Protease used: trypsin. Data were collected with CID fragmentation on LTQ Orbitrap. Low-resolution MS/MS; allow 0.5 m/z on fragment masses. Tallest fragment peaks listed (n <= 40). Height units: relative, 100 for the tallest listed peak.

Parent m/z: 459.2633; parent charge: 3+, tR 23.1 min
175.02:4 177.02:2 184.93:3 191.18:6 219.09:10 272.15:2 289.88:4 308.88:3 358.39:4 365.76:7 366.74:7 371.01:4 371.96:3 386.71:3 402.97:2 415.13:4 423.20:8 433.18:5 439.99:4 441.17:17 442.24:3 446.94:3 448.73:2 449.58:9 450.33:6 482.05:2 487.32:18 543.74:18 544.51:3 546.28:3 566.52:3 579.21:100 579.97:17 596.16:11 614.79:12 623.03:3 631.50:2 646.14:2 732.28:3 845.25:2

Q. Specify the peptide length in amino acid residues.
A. 13 residues long.

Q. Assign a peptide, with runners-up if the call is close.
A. FAALQDAGVKTVR
Confidence in the match: 0.99

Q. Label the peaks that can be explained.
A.
y1 175.02
a2 191.18
b2 219.09
b3-H2O 272.15
y7²⁺ 365.76
y8²⁺ 423.20
y9²⁺ 487.32
y10²⁺ 543.74
y11²⁺ 579.21
y12²⁺ 614.79
b6 646.14

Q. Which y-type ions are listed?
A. y1, y7, y8, y9, y10, y11 and y12.

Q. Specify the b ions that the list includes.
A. b2 and b6.